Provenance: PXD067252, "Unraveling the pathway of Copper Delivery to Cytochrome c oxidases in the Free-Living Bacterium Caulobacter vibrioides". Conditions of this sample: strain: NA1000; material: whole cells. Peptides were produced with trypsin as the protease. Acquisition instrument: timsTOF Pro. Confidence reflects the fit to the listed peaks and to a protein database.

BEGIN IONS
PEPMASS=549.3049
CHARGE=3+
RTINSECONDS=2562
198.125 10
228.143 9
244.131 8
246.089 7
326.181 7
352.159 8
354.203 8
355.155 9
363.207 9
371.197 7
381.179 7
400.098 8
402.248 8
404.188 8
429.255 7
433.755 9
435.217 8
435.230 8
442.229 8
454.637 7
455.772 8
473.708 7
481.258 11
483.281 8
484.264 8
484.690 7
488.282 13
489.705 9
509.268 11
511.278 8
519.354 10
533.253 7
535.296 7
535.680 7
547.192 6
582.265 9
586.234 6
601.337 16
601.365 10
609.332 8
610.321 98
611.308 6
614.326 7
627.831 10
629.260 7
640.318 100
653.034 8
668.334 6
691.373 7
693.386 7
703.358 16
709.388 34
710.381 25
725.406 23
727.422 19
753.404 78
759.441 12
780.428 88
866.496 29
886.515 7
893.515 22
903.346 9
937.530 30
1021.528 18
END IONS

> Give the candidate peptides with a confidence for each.
1. ARPWEILAVTFTNK 99%

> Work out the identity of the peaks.
228.14 = b2, 244.13 = y2-NH3, 433.76 = b7 2+, 483.28 = a4, 509.27 = y4, 511.28 = b4, 610.32 = y5, 640.32 = b5, 691.37 = y6-H2O, 693.39 = b12 2+, 709.39 = y6, 753.40 = b6, 780.43 = y7, 866.50 = b7, 893.52 = y8, 937.53 = b8

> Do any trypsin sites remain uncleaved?
No.

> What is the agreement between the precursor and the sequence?
With a calculated m/z of 549.3069, the error comes to -3.6 ppm.